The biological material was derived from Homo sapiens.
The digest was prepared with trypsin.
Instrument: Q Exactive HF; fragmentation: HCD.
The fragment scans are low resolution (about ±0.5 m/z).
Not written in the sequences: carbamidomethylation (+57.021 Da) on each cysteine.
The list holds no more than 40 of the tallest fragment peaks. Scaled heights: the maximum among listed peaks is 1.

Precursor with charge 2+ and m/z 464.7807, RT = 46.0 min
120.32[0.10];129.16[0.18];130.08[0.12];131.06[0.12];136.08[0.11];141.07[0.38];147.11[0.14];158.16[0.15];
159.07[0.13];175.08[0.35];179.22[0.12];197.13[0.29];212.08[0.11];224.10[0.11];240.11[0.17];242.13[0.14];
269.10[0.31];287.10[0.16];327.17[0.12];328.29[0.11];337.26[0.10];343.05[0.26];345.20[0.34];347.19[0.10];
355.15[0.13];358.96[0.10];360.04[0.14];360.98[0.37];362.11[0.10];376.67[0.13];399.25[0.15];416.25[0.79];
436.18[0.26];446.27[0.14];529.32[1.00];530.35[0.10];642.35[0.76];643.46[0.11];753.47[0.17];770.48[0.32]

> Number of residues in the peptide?
Residue count: 9.

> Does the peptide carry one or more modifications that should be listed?
No reportable modification.

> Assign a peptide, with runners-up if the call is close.
  GTQLLAGLR (99%)

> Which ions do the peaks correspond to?
131.06 (a2), 141.07 (b2-H2O), 159.07 (b2), 175.08 (y1), 269.10 (b3-H2O), 287.10 (b3), 327.17 (y3-H2O), 345.20 (y3), 399.25 (y4-NH3), 416.25 (y4), 529.32 (y5), 530.35 (y5 M+1), 642.35 (y6), 643.46 (y6 M+1), 753.47 (y7-NH3), 770.48 (y7)

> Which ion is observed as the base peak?
The peak at m/z 529.32 is assigned to y5, which represents the last 5 residues (LAGLR), charge 1+.

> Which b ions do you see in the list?
b2 and b3.

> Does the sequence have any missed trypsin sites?
There are none.

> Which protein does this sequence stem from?
Integrin alpha-V (ITGAV, P06756), residues 720 to 728.